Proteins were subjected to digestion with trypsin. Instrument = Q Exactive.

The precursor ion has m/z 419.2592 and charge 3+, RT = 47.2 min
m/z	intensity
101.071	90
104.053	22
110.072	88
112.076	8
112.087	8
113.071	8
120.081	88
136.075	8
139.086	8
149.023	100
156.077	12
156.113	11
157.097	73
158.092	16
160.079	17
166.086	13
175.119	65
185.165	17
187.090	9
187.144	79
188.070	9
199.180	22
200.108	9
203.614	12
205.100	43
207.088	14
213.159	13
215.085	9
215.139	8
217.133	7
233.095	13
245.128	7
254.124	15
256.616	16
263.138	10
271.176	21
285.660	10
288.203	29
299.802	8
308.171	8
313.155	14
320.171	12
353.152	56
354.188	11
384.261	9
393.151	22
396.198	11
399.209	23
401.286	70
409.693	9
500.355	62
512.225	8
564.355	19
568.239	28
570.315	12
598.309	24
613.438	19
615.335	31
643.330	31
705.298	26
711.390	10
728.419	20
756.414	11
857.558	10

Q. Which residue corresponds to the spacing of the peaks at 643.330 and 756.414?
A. The spacing of 113.084 matches leucine or isoleucine (L/I), whose residue mass is 113.084.

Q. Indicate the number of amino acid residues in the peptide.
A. Number of residues: 10.

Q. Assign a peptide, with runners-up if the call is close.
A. {"(cam)-ANRPFLVLIR": "high, 85%"}

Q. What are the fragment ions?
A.
- 101.071: a1
- 112.087: imm(R-NH3)
- 120.081: imm(F)
- 158.092: y1-NH3
- 175.119: y1
- 200.108: b3++
- 271.176: y2-NH3
- 288.203: y2
- 384.261: y3-NH3
- 399.209: b3
- 401.286: y3
- 500.355: y4
- 564.355: y9++
- 613.438: y5
- 615.335: a5
- 643.330: b5
- 728.419: a6
- 756.414: b6
- 857.558: y7